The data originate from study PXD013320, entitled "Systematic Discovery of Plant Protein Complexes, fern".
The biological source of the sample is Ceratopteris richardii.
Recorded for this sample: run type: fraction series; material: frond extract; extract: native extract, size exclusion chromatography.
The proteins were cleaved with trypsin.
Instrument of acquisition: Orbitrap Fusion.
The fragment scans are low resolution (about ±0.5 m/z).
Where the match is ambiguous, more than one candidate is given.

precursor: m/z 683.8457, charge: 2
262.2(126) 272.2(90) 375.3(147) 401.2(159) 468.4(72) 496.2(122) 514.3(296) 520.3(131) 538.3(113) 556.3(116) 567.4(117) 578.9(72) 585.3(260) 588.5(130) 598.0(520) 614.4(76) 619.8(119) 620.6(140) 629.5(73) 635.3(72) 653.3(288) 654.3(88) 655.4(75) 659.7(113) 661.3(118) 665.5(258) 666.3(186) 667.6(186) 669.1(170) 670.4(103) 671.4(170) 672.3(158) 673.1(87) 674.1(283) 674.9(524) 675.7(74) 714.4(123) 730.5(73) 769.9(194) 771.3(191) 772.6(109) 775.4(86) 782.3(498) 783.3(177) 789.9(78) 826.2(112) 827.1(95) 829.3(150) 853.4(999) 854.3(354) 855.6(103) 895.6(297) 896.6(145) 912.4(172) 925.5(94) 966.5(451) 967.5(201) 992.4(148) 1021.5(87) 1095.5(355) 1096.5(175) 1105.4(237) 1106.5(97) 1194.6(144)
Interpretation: TAVEIAEDYLSR (firm)
Mods: none | Chemical formula: C59H95N15O22 | Monoisotopic mass: 1365.6776 Da | Error: -0.6 ppm | Explained intensity: 59% | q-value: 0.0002 | Species: Ceratopteris richardii
Fragment matches: y7 853.4 | p-18^2+ 674.9 | y10^2+ 598.0 | y6 782.3 | y8 966.5 | y9 1095.5 | y7 iso1 854.3 | b5 514.3 | y5 653.3 | b6 585.3 | b10 1105.4 | y8 iso1 967.5 | y6 iso1 783.3 | y9 iso1 1096.5 | b4 401.2 | b8 829.3 | b9 992.4 | y3 375.3 | y10 1194.6 | y2 262.2 | b7 714.4 | b5-18 496.2 | y4 538.3 | b10 iso1 1106.5 | b3 272.2 | y5 iso1 654.3 | y5-18 635.3